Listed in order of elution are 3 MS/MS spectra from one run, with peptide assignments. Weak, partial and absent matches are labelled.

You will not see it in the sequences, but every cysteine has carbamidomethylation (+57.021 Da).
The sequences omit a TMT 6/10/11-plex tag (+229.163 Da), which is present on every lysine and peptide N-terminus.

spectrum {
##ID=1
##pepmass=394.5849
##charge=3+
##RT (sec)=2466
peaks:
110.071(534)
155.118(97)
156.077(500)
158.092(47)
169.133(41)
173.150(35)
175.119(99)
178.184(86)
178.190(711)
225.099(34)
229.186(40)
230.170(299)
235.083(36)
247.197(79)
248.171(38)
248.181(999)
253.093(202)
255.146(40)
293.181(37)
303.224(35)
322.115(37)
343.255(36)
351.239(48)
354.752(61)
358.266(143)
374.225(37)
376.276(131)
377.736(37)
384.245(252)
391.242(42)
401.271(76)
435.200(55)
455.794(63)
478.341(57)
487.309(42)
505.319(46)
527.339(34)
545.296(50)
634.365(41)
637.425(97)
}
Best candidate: unknown
Neutral mass: 1180.733 Da

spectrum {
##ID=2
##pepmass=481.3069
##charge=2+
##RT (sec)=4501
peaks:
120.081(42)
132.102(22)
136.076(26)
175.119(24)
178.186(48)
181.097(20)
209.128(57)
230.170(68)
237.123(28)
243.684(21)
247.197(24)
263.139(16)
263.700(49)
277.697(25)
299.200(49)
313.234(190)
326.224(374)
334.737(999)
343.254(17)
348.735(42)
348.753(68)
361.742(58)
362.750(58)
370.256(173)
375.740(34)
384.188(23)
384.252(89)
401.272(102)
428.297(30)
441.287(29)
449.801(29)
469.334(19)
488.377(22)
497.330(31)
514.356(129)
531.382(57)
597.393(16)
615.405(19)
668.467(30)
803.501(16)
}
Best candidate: unknown
Neutral mass: 960.599 Da

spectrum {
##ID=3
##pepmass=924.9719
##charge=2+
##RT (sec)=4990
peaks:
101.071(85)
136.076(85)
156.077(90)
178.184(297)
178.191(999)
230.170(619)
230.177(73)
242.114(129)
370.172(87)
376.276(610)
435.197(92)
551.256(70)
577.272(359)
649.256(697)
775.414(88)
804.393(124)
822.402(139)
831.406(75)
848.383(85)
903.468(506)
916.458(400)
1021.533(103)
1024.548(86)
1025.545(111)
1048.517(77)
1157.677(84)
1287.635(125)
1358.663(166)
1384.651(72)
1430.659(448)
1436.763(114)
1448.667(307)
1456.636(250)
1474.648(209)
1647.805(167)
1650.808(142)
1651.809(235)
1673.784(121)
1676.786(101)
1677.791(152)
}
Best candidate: no confident match
Neutral mass: 1847.929 Da

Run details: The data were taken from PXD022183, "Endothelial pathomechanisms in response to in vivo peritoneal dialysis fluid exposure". Origin (species): Homo sapiens. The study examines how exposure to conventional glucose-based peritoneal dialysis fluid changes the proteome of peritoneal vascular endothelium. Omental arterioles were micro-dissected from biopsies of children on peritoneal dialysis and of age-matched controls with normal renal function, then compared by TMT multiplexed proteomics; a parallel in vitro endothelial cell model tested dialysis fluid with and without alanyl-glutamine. The peptides come from proteins digested with trypsin. Spectra were recorded on Q Exactive using HCD fragmentation.